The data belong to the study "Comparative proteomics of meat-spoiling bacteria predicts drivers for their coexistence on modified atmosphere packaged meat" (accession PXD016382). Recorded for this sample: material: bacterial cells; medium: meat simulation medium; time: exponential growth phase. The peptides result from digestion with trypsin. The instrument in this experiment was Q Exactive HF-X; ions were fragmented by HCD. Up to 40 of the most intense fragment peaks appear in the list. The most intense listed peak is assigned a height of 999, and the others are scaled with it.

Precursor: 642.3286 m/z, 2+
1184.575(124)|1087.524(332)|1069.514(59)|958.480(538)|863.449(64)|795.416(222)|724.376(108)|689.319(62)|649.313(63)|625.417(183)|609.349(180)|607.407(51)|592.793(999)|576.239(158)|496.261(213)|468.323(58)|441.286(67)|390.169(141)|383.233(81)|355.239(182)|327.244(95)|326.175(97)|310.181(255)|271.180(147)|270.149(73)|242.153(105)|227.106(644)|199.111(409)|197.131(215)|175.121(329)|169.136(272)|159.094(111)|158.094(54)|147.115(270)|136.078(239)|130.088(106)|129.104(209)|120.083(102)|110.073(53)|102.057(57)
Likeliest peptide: VPEYADIWYK (0.99)
Mods: none
Monoisotopic mass: 1282.6234 Da
Precursor mass error: +15.0 ppm
Taxon: Brochothrix thermosphacta
Measured neutral mass: 1282.643 Da
Ions assigned: 102.06 E immonium | 129.10 y1-H2O | 130.09 y1-NH3 | 136.08 Y immonium | 147.12 y1 | 159.09 W immonium | 169.14 a2 | 197.13 b2 | 199.11 PE-CO internal | 227.11 PE internal | 310.18 y2 | 326.18 b3 | 390.17 PEY internal | 496.26 y3 | 576.24 PEYAD internal | 592.79 y9++ | 609.35 y4 | 689.32 PEYADI internal | 724.38 y5 | 795.42 y6 | 958.48 y7 | 1069.51 y8-H2O | 1087.52 y8 | 1184.58 y9